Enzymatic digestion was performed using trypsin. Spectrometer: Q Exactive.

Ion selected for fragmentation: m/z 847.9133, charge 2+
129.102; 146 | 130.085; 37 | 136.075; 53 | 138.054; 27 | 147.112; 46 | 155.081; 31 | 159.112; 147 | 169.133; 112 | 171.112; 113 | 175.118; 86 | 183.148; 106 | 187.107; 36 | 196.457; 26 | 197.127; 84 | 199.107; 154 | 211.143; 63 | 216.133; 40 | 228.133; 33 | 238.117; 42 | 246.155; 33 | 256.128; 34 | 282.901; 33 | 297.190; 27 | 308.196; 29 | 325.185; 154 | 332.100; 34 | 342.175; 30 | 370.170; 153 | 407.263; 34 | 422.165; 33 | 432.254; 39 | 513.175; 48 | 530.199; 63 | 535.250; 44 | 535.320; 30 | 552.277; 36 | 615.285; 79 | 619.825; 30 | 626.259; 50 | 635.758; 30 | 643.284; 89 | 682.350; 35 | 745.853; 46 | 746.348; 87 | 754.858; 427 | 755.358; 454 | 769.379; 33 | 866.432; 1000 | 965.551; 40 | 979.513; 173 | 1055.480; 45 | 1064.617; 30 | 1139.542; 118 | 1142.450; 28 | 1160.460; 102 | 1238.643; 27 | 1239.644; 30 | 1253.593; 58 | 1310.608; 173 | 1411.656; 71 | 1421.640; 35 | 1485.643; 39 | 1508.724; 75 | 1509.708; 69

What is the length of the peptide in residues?
It has 16 residues.

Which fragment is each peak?
175.12 [y1]; 246.16 [y2]; 432.25 [y4]; 682.35 [y6]; 769.38 [y7]; 866.43 [y8]; 979.51 [y9]; 1139.54 [y10]; 1253.59 [y11]; 1310.61 [y12]; 1411.66 [y13]; 754.86 [y14 2+]; 187.11 [b2]; 745.85 [y14-H2O 2+]; 746.35 [y14-NH3 2+]; 159.11 [a2]; 169.13 [internal-VP-CO]; 171.11 [internal-VA]; 183.15 [internal-LP-CO]; 197.13 [internal-VP]; 199.11 [internal-PT]; 211.14 [internal-LP]; 238.12 [internal-PTG-H2O]; 256.13 [internal-PTG]; 332.10 [internal-GNC(+57.02)]; 370.17 [internal-PTGN]; 530.20 [internal-PTGNC(+57.02)]; 643.28 [internal-PTGNC(+57.02)L]; 136.08 [imm(Y)]; 755.36 [y14 2+ isotope]

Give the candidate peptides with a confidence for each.
SVPTGNC(+57.02)LPSSYSVAR
Est. probability: 99%

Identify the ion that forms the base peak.
The peak at m/z 866.432 comes from y8, that is, the last 8 residues (PSSYSVAR), charge 1+.